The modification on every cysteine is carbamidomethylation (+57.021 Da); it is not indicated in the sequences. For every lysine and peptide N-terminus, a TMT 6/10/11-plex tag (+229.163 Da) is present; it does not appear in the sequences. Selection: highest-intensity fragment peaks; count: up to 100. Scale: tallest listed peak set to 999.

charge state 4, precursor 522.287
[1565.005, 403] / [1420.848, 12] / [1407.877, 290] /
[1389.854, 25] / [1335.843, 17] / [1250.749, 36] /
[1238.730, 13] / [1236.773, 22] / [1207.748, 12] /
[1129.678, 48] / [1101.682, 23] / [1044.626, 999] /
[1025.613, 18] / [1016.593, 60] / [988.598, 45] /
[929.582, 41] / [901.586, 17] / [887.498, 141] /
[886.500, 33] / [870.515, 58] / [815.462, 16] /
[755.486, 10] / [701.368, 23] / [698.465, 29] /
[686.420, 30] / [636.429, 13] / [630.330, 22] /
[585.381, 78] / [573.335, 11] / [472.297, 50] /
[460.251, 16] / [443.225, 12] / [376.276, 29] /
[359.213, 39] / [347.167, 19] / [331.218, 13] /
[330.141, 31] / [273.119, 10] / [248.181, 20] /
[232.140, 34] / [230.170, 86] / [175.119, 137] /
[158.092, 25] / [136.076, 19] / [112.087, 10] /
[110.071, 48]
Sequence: GKEGWIHTVCIN(deam)GR
Estimated confidence: 90%
Elemental formula: C86[13C]8H150N24[15N]2O25S
Monoisotopic mass: 2085.1195 Da
Share of listed intensity explained: 19%
Measured neutral mass: 2085.119 Da
Residues the ladder does not order: G1-W5, H7-C10
Interpreted peaks:
175.119: y1
232.140: y2
347.167: y3
460.251: y4
1016.593: b5
1129.678: b6
158.092: y1-NH3
330.141: y3-NH3
443.225: y4-NH3
755.486: b3-H2O
988.598: a5
1101.682: a6
110.071: Imm-H
112.087: Imm-R-NH3
230.170: intact tag

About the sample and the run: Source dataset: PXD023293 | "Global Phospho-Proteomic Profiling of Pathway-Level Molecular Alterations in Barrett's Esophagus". Species: Homo sapiens. Sample conditions: material: esophageal biopsy; multiplexed: Barrett's esophagus, paired adjacent normal and non-Barrett's control biopsies. Proteolysis was carried out with trypsin. Source instrument: Q Exactive HF-X. Note that fragments of known charge are reported as if singly charged.